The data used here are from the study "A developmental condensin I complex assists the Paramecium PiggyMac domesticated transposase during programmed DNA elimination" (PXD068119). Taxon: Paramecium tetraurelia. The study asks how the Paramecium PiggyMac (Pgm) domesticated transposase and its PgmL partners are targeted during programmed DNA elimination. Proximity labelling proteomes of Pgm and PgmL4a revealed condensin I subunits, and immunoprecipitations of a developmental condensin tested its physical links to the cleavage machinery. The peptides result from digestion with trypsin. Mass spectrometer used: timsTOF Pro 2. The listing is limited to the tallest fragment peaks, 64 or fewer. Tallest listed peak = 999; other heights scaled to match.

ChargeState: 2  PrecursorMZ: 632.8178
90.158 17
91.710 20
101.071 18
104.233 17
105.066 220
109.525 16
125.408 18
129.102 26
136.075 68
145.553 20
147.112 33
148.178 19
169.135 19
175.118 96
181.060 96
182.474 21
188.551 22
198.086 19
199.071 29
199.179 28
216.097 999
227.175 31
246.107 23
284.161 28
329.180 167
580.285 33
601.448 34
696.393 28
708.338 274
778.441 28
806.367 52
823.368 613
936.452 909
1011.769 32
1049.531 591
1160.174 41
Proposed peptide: SQILDQNYQR
Estimated confidence: firm
Modifications: none | Chemical formula: C53H85N17O19 | Precursor error: +0.2 ppm | Explained intensity: 82% | Bond coverage: 6 of 9 | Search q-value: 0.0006 | Protein: Uncharacterized protein (GSPATT00003183001, A0DYU8) | Measured neutral mass: 1263.621 Da | Stretches of unproven order: S1-Q2, N7-Q9
Annotated peaks:
ion	m/z
immonium Q	101.071
immonium Y	136.075
y1	175.118
b2-H2O	198.086
b2-NH3	199.071
internal IL-CO	199.179
b2	216.097
internal IL	227.175
b3	329.180
y4	580.285
y5	708.338
y6	823.368
y7	936.452
y8	1049.531